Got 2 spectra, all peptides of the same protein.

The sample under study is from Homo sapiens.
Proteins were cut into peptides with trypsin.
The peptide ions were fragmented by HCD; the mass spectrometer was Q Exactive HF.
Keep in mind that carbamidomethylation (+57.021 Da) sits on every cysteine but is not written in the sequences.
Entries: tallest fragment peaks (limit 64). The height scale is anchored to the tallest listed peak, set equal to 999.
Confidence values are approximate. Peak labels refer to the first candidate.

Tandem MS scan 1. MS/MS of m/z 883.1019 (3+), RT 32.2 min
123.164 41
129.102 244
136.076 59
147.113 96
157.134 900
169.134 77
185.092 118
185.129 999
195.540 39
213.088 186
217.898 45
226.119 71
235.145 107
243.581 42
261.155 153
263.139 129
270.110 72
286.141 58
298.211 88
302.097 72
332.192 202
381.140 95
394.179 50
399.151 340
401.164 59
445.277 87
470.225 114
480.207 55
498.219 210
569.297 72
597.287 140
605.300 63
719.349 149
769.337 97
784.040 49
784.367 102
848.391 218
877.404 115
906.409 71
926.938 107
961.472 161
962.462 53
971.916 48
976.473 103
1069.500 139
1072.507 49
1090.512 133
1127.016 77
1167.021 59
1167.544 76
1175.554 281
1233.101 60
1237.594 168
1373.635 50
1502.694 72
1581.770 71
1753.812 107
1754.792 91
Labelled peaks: 147.11 (y1 +K), 261.16 (y2 +N), 332.19 (y3 +A), 445.28 (y4 +L), 605.30 (y5 +C), 719.35 (y6 +N), 848.39 (y7 +E), 961.47 (y8 +I), 1090.51 (y9 +E), 1237.59 (y10 +F), 1581.77 (y13 +SEK), 1753.81 (y15 +GD), 877.40 (y15++), 926.94 (y16++ +V), 976.47 (y17++ +V), 1069.50 (y19++ +GE), 1127.02 (y20++ +D), 1175.55 (y21++ +P), 185.13 (b2 +AI), 298.21 (b3 +L), 129.10 (y1-H2O), 1072.51 (y9-H2O), 1167.02 (y21-NH3++), 157.13 (a2), 185.09 (int. PD-CO), 213.09 (int. PD), 270.11 (int. PDG), 286.14 (int. GEV), 302.10 (int. DGE), 399.15 (int. PDGE), 401.16 (int. DGEV), 498.22 (int. PDGEV), 597.29 (int. PDGEVV)
Possible peptides:
- AILPDGEVVGDSEKFEIENCLANK [99%]

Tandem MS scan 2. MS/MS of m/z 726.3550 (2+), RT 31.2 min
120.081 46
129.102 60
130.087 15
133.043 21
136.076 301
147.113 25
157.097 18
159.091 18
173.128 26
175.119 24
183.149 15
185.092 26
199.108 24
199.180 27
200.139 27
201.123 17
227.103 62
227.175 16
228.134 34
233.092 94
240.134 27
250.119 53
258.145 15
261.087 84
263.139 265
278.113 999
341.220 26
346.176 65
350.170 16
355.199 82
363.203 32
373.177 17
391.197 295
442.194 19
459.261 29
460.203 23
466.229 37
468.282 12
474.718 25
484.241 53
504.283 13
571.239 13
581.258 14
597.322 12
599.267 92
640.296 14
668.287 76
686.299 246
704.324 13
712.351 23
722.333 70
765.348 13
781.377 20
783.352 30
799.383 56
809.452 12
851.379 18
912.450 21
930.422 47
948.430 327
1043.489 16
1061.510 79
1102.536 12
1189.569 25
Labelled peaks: 263.14 (y2 +PF), 350.17 (y3 +S), 722.33 (y6 +KED), 851.38 (y7 +E), 948.43 (y8 +P), 474.72 (y8++), 1061.51 (y9 +L), 278.11 (b2 +YN), 391.20 (b3 +I), 504.28 (b4 +L), 1102.54 (b9), 1189.57 (b10 +S), 704.32 (y6-H2O), 930.42 (y8-H2O), 261.09 (b2-NH3), 250.12 (a2), 363.20 (a3), 157.10 (int. SP-CO), 185.09 (int. SP), 199.11 (int. PE-CO), 199.18 (int. IL-CO), 200.14 (int. NI-CO), 227.10 (int. PE), 227.18 (int. IL), 228.13 (int. NI), 240.13 (int. EK-H2O), 258.15 (int. EK), 341.22 (int. NIL), 355.20 (int. PEK), 460.20 (int. KEDS), 468.28 (int. LPEK), 484.24 (int. PEKE), 599.27 (int. PEKED), 686.30 (int. PEKEDS), 120.08 (immonium F), 136.08 (immonium Y)
Possible peptides:
- YNILPEKEDSPF [99%]

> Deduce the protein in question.
Pregnancy zone protein (PZP, P20742).

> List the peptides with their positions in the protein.
AILPDGEVVGDSEKFEIENCLANK (540-563), YNILPEKEDSPF (1336-1347).

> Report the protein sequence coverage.
Sequence coverage: 36/1482 residues, 2%.